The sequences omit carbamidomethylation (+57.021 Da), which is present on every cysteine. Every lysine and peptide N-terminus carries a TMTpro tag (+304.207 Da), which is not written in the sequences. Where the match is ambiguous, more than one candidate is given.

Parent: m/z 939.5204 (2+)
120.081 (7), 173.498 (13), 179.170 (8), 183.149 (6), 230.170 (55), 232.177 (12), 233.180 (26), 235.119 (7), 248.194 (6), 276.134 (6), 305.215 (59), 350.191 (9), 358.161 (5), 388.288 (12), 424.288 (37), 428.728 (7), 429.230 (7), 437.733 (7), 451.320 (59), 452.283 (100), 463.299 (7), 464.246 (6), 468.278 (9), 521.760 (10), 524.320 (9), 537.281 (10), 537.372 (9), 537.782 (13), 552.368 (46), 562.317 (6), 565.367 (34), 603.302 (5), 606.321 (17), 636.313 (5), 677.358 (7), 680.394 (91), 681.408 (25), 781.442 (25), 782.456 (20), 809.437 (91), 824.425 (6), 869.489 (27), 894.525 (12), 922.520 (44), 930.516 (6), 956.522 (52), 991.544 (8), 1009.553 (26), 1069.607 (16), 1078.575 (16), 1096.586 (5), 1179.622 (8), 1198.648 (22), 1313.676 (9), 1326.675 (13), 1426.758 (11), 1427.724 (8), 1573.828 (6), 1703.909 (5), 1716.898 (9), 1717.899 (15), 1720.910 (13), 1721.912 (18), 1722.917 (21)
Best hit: FLDEISSTETK
ID confidence: 0.99
Mass error: -0.9 ppm; Share of listed intensity explained: 70%; Protein match: Ras GTPase-activating protein 2 (Rasa2, Q63713); Protein positions: 584-594; Measured neutral mass: 1877.026 Da
Peak labels:
m/z 120.081: imm(F)
m/z 305.215: tag ion
m/z 358.161: int. LDE
m/z 424.288: a1+
m/z 451.320: y1+
m/z 452.283: b1+
m/z 537.372: a2+
m/z 552.368: y2+
m/z 565.367: b2+
m/z 680.394: b3+
m/z 681.408: y3+
m/z 781.442: a4+
m/z 782.456: y4+
m/z 809.437: b4+
m/z 869.489: y5+
m/z 894.525: a5+
m/z 922.520: b5+
m/z 930.516: precursor-H2O++
m/z 956.522: y6+
m/z 991.544: b6-H2O+
m/z 1009.553: b6+
m/z 1069.607: y7+
m/z 1078.575: b7-H2O+
m/z 1096.586: b7+
m/z 1179.622: b8-H2O+
m/z 1198.648: y8+
m/z 1313.676: y9+
m/z 1326.675: b9+
m/z 1426.758: y10+
m/z 1427.724: b10+

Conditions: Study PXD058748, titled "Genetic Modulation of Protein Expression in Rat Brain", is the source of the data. Origin (species): Rattus norvegicus. Sample details: material: whole brain. Protein digestion was performed with trypsin. The instrument in this experiment was Orbitrap Fusion; ions were fragmented by HCD.